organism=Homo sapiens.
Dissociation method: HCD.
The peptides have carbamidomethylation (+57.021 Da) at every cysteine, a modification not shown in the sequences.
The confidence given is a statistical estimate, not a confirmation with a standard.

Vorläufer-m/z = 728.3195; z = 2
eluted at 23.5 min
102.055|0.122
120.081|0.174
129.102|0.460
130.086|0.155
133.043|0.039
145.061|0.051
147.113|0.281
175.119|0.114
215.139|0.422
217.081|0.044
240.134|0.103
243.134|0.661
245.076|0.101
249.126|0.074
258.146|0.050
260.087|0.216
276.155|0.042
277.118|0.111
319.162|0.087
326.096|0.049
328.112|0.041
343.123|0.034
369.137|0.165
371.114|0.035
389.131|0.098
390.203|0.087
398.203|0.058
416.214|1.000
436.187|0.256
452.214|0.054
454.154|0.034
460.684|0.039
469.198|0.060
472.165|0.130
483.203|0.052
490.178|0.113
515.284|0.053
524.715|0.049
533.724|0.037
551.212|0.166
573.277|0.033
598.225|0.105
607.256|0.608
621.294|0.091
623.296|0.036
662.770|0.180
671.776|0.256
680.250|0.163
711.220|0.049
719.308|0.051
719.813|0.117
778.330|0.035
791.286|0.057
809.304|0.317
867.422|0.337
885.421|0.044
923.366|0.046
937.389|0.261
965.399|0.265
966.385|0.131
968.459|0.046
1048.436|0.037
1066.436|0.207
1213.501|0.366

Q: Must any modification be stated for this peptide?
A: No.

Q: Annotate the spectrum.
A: 147.113 = y1, 276.155 = y2, 436.187 = y3, 551.212 = y4, 680.250 = y5, 809.304 = y6, 937.389 = y7, 469.198 = y7^2, 1066.436 = y8, 533.724 = y8^2, 1213.501 = y9, 607.256 = y9^2, 671.776 = y10^2, 243.134 = b2, 390.203 = b3, 129.102 = y1-18, 130.086 = y1-17, 258.146 = y2-18, 791.286 = y6-18, 460.684 = y7-17^2, 1048.436 = y8-18, 524.715 = y8-18^2, 662.770 = y10-18^2, 215.139 = a2, 719.308 = precursor-18^2, 719.813 = precursor-17^2, 217.081 = internal ED-28, 245.076 = internal ED, 249.126 = internal EF-28, 277.118 = internal EF, 102.055 = immonium E, 120.081 = immonium F, 133.043 = immonium C(cam)

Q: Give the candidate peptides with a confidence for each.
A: IEFEKEEDCEK - very high, 99%

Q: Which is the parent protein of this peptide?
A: Peptidyl-prolyl cis-trans isomerase-like 4 (PPIL4, Q8WUA2), residues 286 to 296.